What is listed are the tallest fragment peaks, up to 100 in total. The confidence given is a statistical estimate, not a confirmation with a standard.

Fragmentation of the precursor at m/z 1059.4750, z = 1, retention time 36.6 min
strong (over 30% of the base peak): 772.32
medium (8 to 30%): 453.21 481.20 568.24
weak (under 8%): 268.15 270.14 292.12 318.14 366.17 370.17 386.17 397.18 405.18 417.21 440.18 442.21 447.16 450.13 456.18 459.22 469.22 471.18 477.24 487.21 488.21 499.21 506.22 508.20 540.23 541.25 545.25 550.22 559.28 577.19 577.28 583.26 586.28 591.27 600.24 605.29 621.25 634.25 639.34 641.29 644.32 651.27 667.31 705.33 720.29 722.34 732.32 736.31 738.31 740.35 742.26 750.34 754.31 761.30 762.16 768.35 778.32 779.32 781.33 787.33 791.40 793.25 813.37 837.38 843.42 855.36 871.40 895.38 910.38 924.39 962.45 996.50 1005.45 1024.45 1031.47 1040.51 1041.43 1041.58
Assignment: STVPGYYSW (confidence 99%)
Modifications: none | Calculated mass: 1058.4709 Da | Error: -3.0 ppm | Matched intensity: 58% | Source protein: Caspase-7 (CASP7, P55210) | Protein's organism: Homo sapiens
Peak labels: 292.12 y2+, 318.14 int. PGY, 417.21 int. VPGY, 442.21 b5+, 471.18 int. GYYS, 481.20 int. PGYY, 568.24 int. PGYYS, 577.28 a6+, 600.24 y4-H2O+, 605.29 b6+, 740.35 a7+, 750.34 b7-H2O+, 754.31 y6-H2O+, 768.35 b7+, 772.32 y6+, 837.38 b8-H2O+, 855.36 b8+, 871.40 y7+, 1041.43 precursor-H2O+

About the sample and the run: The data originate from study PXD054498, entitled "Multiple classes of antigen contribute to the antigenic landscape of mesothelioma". The biological source of the sample is Homo sapiens. Sample conditions: material: pleural effusion cells; clinical group: epithelioid malignant pleural mesothelioma; extract: HLA class I peptides (W6/32 immunoprecipitation). Undigested sample; no protease applied. The data come from Bruker Daltonics timsTOF series.